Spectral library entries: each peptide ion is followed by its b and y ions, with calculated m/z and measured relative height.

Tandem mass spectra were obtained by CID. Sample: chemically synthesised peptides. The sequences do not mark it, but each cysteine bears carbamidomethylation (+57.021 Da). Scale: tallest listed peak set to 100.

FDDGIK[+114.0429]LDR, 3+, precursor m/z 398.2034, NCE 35
175.119 / 14 y1
202.119 / 1 y3 2+
263.103 / 14 b2
290.146 / 22 y2
323.188 / 100 y4 2+
378.130 / 10 b3
379.730 / 83 y5 2+
403.230 / 38 y3
408.240 / 11 y6 2+
435.151 / 6 b4
452.232 / 1 b7 2+
465.754 / 43 y7 2+
509.746 / 3 b8 2+
523.267 / 21 y8 2+
548.235 / 21 b5
645.368 / 9 y4
790.373 / 2 b6

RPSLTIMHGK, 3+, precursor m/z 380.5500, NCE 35
127.584 / 4 b2 2+
147.113 / 6 y1
171.100 / 4 y3 2+
204.134 / 11 y2
236.620 / 19 y4 2+
254.161 / 13 b2
278.166 / 19 b5 2+
293.163 / 36 y5 2+
334.708 / 13 b6 2+
341.193 / 53 y3
343.686 / 43 y6 2+
400.228 / 4 y7 2+
443.744 / 6 y8 2+
454.277 / 68 b4
468.758 / 13 b8 2+
472.234 / 100 y4
492.271 / 6 y9 2+
497.269 / 8 b9 2+
555.325 / 57 b5
585.318 / 51 y5
668.409 / 25 b6
686.365 / 17 y6
799.449 / 4 y7

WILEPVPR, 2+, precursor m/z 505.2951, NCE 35
272.172 / 51 y2
300.171 / 35 b2
355.713 / 2 y6 2+
413.255 / 10 b3
468.293 / 45 y4
542.297 / 21 b4
597.336 / 21 y5
710.420 / 100 y6
738.419 / 3 b6
823.504 / 2 y7